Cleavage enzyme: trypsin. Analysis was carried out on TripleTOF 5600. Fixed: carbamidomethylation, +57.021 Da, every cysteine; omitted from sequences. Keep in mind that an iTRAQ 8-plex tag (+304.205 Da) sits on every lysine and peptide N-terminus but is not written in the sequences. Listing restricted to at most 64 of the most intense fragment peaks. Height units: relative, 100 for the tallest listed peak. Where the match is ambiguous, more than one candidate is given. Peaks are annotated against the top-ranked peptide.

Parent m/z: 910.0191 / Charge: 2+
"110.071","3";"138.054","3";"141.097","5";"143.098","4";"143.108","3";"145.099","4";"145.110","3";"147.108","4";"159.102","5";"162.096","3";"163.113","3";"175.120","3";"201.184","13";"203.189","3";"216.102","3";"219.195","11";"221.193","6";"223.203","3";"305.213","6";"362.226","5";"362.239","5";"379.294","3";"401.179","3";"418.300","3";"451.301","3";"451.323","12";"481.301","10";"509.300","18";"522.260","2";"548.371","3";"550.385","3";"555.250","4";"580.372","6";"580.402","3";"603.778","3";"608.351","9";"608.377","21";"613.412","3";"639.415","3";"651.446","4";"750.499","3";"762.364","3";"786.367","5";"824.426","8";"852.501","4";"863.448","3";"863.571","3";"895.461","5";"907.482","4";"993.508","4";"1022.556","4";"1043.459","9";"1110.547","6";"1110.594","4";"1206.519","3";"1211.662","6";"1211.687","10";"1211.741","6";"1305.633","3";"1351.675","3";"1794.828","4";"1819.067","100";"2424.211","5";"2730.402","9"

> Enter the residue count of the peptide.
11 amino acid residues.

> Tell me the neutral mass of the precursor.
The calculation (m/z − 1.00728) × 2 returns 1818.024 Da.

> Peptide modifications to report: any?
No modification to report.

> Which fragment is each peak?
305.213 is whole tag, 362.239 is b1, 451.323 is y1, 509.300 is b2, 580.372 is a3, 608.377 is b3, 639.415 is y3, 852.501 is b5, 1211.687 is y8, 1819.067 is parent

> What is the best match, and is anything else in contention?
GFVPFSQISTK, probability 0.90

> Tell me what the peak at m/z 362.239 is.
m/z 362.239 = b1; the first residue (G), charge 1+.

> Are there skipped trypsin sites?
No.

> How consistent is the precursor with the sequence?
That is an error of -14.5 ppm, since the calculated m/z is 910.0323.

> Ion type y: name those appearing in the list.
y1, y3 and y8.